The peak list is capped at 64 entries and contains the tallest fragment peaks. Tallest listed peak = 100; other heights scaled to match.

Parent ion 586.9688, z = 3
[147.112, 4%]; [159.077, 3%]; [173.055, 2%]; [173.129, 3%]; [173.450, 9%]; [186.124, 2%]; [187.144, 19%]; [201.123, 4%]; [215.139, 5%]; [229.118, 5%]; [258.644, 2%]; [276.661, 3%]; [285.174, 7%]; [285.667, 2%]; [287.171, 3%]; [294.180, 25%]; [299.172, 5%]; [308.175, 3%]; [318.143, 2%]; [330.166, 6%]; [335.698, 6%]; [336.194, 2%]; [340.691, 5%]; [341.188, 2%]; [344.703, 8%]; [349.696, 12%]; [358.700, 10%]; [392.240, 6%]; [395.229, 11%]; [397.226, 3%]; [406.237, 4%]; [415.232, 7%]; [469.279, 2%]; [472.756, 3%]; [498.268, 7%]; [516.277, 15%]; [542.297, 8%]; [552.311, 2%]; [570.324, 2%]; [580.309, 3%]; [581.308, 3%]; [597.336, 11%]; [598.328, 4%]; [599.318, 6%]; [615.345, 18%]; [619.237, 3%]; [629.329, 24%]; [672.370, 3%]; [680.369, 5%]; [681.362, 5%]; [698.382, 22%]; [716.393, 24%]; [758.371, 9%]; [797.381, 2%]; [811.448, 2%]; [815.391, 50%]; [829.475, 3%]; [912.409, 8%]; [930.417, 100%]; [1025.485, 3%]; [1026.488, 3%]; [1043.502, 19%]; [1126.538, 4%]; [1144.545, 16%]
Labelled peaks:
- 147.11: y1 +K
- 294.18: y2 +F
- 395.23: y3 +T
- 542.30: y4 +F
- 629.33: y5 +S
- 758.37: y6 +E
- 815.39: y7 +G
- 930.42: y8 +D
- 1043.50: y9 +I
- 1144.55: y10 +T
- 159.08: b2 +TG
- 287.17: b3 +K
- 415.23: b4 +Q
- 516.28: b5 +T
- 258.64: b5++
- 615.35: b6 +V
- 308.18: b6++
- 716.39: b7 +T
- 358.70: b7++
- 829.48: b8 +I
- 472.76: b9++ +D
- 797.38: y7-H2O
- 912.41: y8-H2O
- 1025.49: y9-H2O
- 1126.54: y10-H2O
- 498.27: b5-H2O
- 597.34: b6-H2O
- 299.17: b6-H2O++
- 698.38: b7-H2O
- 349.70: b7-H2O++
- 406.24: b8-H2O++
- 173.06: internal DG
- 173.13: internal TV-CO
- 186.12: internal GK
- 187.14: internal TI-CO
- 201.12: internal TV
- 215.14: internal TI
- 229.12: internal ID
- 330.17: internal TID
- 1026.49: y9-H2O isotope
Ranking:
- TGKQTVTIDGESFTFK (0.99)
Monoisotopic mass: 1757.8836 Da; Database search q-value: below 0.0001; From protein: Cell wall-binding repeat protein (CLOSTASPAR_06705, C0DBP8); Protein positions: 362-377; Taxon: [Clostridium] asparagiforme; Neutral mass: 1757.885 Da; Order not shown by the fragments: T1-G2

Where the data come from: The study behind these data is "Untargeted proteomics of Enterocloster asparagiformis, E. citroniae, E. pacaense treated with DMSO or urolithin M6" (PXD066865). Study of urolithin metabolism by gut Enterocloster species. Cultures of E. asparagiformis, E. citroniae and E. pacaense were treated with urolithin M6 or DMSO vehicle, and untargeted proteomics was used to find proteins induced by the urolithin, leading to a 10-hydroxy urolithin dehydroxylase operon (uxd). Experimental condition: material: cell lysate; treatment: vehicle (DMSO); time: 4 h. The enzyme used for digestion was trypsin. MS instrument: Orbitrap Fusion.